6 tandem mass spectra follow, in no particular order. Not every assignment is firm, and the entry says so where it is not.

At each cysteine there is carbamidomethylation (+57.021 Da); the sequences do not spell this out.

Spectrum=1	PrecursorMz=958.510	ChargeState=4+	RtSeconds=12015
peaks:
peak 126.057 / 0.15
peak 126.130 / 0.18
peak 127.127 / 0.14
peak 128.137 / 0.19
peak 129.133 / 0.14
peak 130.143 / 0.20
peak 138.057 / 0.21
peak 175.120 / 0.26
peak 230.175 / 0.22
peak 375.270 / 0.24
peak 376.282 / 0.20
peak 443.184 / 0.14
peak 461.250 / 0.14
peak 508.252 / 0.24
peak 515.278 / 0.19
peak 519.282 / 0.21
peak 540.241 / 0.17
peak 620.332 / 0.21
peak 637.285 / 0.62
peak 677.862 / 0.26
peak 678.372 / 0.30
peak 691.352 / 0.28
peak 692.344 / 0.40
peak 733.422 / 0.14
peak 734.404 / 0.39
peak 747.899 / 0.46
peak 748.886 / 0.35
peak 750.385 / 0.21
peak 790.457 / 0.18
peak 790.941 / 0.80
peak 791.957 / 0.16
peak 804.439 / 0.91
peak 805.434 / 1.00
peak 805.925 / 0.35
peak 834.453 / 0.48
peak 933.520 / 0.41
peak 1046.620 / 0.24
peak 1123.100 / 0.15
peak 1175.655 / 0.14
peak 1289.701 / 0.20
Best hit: (+42.01)-SKSGNTFRPEVHLLPPPSEELALNELVTLTCLAR - toss-up, 60%
Matched peaks:
y7 834.453
y8 933.520
y1 175.120
y9 1046.620
y5 620.332
y4 519.282
y11 1289.701
y10 1175.655

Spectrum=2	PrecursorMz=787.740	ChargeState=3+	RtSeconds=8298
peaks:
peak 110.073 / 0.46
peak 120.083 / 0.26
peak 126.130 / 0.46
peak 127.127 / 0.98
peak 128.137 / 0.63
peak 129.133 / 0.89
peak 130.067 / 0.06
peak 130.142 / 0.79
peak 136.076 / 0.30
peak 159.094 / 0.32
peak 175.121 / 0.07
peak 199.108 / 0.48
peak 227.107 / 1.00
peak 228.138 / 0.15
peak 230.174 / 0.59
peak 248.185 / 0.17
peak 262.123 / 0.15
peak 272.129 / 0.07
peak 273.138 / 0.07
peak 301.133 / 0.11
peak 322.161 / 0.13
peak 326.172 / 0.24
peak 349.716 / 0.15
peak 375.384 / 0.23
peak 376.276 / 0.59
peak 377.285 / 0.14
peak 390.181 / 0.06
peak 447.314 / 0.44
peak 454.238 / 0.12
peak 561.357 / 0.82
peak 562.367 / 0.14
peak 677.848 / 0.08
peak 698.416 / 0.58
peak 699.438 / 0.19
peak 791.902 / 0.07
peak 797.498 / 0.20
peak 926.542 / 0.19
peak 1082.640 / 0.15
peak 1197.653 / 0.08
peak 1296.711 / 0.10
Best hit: PEVKFNWYVDGVEVHNAKTK with an M+1 precursor - toss-up, 55%
Matched peaks:
b2 227.107
a2 199.108
H immonium 110.073
W immonium 159.094
Y immonium 136.076
F immonium 120.083
b3 326.172
y12 1296.711

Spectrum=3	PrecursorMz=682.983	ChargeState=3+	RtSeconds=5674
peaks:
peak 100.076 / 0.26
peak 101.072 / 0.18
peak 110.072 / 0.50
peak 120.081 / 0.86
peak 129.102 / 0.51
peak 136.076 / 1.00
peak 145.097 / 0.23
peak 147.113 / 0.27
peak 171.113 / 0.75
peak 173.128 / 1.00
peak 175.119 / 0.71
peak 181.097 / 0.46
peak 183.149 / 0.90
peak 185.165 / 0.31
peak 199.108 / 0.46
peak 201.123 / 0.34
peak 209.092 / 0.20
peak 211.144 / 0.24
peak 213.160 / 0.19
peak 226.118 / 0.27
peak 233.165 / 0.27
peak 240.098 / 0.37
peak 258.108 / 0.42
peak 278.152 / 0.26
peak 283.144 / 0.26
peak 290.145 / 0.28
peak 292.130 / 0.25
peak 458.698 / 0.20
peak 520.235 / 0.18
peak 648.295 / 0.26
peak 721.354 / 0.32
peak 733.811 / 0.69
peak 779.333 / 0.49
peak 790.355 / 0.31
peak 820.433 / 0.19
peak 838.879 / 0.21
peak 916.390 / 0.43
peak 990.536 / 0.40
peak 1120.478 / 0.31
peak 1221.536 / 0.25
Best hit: ATPTPLGGMTGFHMQTEDR - near certain, 99%
Elemental formula: C86H135N25O29S2
Matched peaks:
F immonium 120.081
y1 175.119
y13(2+) 733.811
H immonium 110.072
y6 779.333
y7 916.390
y14(2+) 790.355
y9 1120.478
y2 290.145
y5 648.295
y10 1221.536
a2 145.097
y15(2+) 838.879
y7(2+) 458.698
y4 520.235
Q immonium 101.072

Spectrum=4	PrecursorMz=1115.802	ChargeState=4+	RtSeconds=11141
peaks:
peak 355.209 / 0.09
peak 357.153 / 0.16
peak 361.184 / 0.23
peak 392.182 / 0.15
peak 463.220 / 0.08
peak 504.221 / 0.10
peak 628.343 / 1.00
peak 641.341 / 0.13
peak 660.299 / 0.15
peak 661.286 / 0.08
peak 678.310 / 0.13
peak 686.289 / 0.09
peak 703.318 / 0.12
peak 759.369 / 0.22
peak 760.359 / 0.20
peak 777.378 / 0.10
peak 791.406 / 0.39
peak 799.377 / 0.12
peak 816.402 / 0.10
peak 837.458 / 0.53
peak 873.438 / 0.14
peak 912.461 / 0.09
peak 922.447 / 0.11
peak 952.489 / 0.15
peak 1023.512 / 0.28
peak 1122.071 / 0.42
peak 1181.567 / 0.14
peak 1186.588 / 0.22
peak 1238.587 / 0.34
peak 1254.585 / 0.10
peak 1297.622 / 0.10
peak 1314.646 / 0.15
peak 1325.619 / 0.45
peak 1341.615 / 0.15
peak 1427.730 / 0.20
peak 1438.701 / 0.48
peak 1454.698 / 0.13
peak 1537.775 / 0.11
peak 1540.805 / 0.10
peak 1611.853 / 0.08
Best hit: GIHETTFNSIMKCDVDIRKDLYANTVLSGGTTMYPGIADR - very likely, 90%
Elemental formula: C192H307N53O63S3
Matched peaks:
y6 628.343
y14 1438.701
y13 1325.619
y7 791.406
y12 1238.587
y3 361.184
b13(2+) 760.359
int. DLY 392.182
y11 1181.567
y15 1537.775
y8 922.447
y18(2+) 912.461
int. DLYA 463.220

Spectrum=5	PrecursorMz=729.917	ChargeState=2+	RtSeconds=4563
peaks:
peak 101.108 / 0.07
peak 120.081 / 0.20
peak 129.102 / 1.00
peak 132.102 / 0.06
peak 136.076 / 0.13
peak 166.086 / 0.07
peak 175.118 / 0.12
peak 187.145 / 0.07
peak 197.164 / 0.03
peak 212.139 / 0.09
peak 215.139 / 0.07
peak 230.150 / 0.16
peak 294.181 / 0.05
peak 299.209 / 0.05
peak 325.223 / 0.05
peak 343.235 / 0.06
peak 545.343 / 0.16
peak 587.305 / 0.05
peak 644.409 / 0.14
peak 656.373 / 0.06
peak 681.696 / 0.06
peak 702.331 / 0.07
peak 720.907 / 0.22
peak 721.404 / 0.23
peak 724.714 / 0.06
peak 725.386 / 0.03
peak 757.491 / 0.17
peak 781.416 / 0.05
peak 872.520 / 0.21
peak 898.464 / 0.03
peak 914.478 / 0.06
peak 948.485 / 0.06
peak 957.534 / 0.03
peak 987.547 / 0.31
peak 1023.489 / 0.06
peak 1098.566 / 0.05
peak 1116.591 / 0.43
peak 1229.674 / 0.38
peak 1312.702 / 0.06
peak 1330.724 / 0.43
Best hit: KTIEDDLVSALVR - near certain, 99%
Elemental formula: C63H111N17O22
Matched peaks:
y12 1330.724
y10 1116.591
y11 1229.674
y9 987.547
p-17(2+) 721.404
p-18(2+) 720.907
y8 872.520
y7 757.491
y5 545.343
b2 230.150
y6 644.409
y1 175.118
b2-18 212.139
int. TI 215.139
int. TI-28 187.145
a1 101.108
b6 702.331
b8 914.478
y12-18 1312.702
b3 343.235
b5 587.305
b3-18 325.223

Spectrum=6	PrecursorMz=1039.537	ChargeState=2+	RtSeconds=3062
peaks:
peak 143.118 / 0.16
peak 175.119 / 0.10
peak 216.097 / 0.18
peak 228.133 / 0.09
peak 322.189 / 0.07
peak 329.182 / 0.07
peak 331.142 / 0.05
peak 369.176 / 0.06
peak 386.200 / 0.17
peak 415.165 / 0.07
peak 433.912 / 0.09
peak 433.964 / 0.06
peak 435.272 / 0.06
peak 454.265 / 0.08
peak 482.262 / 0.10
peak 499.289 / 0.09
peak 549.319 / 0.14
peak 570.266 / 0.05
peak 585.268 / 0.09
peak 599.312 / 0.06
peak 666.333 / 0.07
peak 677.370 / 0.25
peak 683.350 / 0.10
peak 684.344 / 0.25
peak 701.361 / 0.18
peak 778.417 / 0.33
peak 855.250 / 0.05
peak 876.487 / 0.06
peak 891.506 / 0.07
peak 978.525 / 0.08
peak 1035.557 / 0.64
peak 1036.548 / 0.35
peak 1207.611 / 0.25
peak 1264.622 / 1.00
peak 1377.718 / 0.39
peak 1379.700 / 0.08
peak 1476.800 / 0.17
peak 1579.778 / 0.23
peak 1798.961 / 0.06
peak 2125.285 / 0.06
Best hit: ITNLCVIGGDGSLTGANLFR - toss-up, 50%; ITNLCVIGGDGSLTGANIFR - toss-up, 50%
I/L variants: identical fragment masses.
Matched peaks under the best match:
y13 1264.622
y10 1035.557
y14 1377.718
y7 778.417
y12 1207.611
y6 677.370
b6-17 684.344
int. TN 216.097
b6 701.361
y15 1476.800
y4 549.319
b6-18 683.350
y1 175.119
int. NL 228.133
b5-17 585.268
y9 978.525
b3 329.182
y8 891.506
y2 322.189
y3 435.272

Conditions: Species of origin: Homo sapiens. Fragmentation used: HCD.